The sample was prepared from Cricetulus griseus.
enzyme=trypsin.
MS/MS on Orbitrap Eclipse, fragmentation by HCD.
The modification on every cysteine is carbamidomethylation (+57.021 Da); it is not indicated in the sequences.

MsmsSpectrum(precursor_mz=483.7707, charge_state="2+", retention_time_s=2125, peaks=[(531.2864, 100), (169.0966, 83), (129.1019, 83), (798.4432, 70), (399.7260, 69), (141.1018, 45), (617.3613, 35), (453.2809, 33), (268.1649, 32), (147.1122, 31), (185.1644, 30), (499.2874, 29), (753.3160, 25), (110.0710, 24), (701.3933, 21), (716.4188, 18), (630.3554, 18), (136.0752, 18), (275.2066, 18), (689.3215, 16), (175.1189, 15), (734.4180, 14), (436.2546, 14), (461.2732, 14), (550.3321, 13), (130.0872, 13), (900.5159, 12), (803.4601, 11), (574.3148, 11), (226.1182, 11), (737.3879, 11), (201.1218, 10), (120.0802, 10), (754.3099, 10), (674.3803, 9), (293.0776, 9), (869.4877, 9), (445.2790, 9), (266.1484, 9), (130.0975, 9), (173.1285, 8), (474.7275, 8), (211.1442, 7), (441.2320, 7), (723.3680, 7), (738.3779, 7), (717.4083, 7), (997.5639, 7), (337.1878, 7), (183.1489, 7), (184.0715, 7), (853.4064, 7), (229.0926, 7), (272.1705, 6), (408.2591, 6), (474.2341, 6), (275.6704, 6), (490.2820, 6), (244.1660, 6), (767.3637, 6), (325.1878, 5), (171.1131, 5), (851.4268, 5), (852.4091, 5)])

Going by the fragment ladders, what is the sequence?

Precursor m/z 483.7707 at 2+ works out to 965.527 Da neutral mass.

The y-ion series, read from the C-terminus, with a start of 19.018 (water plus a proton):
y1 175.1189: +156.1011 = R
y ion 531.2864: +356.1675 = an unread stretch
y ion 630.3554: +99.0690 = V
y ion 701.3933: +71.0379 = A
y ion 798.4432: +97.0499 = P
y ion 869.4877: +71.0445 = A
Beyond the last y ion, up to the whole peptide (MH+): 97.05 = P

b series read N-terminus first; origin at a proton (1.007):
b2 169.0966: +168.0893 = a gap that may be A + P (this step gives no order)
b3 266.1484: +97.0518 = P
b4 337.1878: +71.0394 = A
b5 436.2546: +99.0668 = V

Putting the steps together: PAPAV<356.1675>R. This is not a full sequence.

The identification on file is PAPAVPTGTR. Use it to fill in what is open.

356.1675 = PTGT (calculated 356.170)
Whole peptide: calculated 965.529 Da, measured 965.527.

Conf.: confident, 99%
Fragment ions: 141.10 = a2, 169.10 = b2, 175.12 = y1, 266.15 = b3, 268.16 = internal-PAV, 337.19 = b4, 399.73 = y8++, 408.26 = a5, 436.25 = b5, 531.29 = y5, 630.36 = y6, 701.39 = y7, 798.44 = y8, 869.49 = y9